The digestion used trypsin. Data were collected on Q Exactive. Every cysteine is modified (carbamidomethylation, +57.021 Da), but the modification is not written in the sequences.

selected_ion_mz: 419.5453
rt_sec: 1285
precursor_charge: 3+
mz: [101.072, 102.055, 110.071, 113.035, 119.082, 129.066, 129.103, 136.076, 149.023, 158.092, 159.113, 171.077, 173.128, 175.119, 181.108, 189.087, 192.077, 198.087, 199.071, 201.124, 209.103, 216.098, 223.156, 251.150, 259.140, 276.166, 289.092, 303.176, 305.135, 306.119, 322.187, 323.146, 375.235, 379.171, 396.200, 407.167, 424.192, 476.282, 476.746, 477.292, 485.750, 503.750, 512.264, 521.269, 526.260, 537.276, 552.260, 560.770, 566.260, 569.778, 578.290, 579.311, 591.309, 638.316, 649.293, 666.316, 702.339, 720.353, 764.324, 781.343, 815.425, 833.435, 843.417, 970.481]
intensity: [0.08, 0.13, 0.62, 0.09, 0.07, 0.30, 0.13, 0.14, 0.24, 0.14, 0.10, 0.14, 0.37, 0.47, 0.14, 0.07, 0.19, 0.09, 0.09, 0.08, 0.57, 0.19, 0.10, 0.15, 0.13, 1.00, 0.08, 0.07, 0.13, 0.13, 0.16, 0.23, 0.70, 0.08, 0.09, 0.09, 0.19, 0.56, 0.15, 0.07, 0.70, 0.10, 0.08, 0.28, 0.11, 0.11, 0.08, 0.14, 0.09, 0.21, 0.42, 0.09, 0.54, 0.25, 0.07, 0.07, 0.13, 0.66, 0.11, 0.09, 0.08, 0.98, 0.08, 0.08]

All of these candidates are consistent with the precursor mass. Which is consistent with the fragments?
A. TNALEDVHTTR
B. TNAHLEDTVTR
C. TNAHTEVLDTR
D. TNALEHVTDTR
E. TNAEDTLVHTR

B.

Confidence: confident
Fragment ions: [(175.119, "y1"), (276.166, "y2"), (375.235, "y3"), (476.282, "y4"), (591.309, "y5"), (720.353, "y6"), (833.435, "y7"), (485.750, "y8^2+"), (521.269, "y9^2+"), (578.290, "y10^2+"), (216.098, "b2"), (424.192, "b4"), (537.276, "b5"), (666.316, "b6"), (781.343, "b7"), (158.092, "y1-NH3"), (702.339, "y6-H2O"), (815.425, "y7-H2O"), (476.746, "y8-H2O^2+"), (512.264, "y9-H2O^2+"), (569.778, "y10-NH3^2+"), (198.087, "b2-H2O"), (199.071, "b2-NH3"), (407.167, "b4-NH3"), (649.293, "b6-NH3"), (764.324, "b7-NH3"), (259.140, "a3"), (396.200, "a4"), (173.128, "int. TV-CO"), (181.108, "int. AH-CO"), (201.124, "int. TV"), (209.103, "int. AH"), (223.156, "int. HL-CO"), (251.150, "int. HL"), (322.187, "int. AHL"), (323.146, "int. NAH"), (102.055, "E immonium"), (110.071, "H immonium")]